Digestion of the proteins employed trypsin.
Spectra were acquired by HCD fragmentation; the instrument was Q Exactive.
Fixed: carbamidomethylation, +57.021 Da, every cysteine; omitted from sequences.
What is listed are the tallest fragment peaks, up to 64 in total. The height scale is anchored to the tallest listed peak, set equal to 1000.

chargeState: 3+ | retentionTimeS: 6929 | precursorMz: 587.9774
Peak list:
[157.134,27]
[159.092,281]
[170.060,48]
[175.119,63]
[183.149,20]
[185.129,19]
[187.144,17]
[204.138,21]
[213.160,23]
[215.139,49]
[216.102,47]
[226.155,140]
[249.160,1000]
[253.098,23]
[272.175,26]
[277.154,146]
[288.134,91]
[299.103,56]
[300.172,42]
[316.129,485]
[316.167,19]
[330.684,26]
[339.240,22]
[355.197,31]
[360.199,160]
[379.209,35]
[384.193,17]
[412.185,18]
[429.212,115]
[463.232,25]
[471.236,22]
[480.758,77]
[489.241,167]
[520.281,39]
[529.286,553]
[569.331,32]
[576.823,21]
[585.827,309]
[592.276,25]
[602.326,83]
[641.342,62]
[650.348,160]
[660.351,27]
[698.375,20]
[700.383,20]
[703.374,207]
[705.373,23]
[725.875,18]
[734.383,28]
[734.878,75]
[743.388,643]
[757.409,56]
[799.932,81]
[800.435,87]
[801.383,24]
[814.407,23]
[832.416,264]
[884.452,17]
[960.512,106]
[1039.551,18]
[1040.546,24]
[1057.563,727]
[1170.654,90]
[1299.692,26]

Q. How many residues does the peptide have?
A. Residues: 14.

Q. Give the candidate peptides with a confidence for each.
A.
* YIWELPKETIEGQR - near certain

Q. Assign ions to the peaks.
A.
- W immonium, 159.092
- y1, 175.119
- internal-TI-CO, 187.144
- internal-TI, 215.139
- internal-PK, 226.155
- a2, 249.160
- internal-IW-CO, 272.175
- b2, 277.154
- internal-WE-CO, 288.134
- internal-IW, 300.172
- internal-WE, 316.129
- internal-LPK, 339.240
- internal-PKE, 355.197
- y3, 360.199
- internal-IWE, 429.212
- b3, 463.232
- y4-H2O, 471.236
- y8(2+), 480.758
- y4, 489.241
- y9-H2O(2+), 520.281
- y9(2+), 529.286
- internal-PKETI, 569.331
- y10-H2O(2+), 576.823
- y10(2+), 585.827
- b4, 592.276
- y5, 602.326
- y11-H2O(2+), 641.342
- y11(2+), 650.348
- internal-PKETIE, 698.375
- y6, 703.374
- y12-H2O(2+), 734.383
- y12-NH3(2+), 734.878
- y12(2+), 743.388
- y13(2+), 799.932
- y13(2+) isotope, 800.435
- y7-H2O, 814.407
- y7, 832.416
- y8, 960.512
- y9-H2O, 1039.551
- y9-NH3, 1040.546
- y9, 1057.563
- y10, 1170.654
- y11, 1299.692

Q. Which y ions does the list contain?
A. y1, y3, y4, y5, y6, y7, y8, y9, y10, y11, y12 and y13.

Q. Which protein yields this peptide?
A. tRNA-splicing ligase RtcB (rtcB, O66450), residues 13 to 26.

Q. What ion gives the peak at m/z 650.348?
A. Ion: y11(2+). m/z: 650.348. Corresponds to the last 11 residues (ELPKETIEGQR), charge 2+.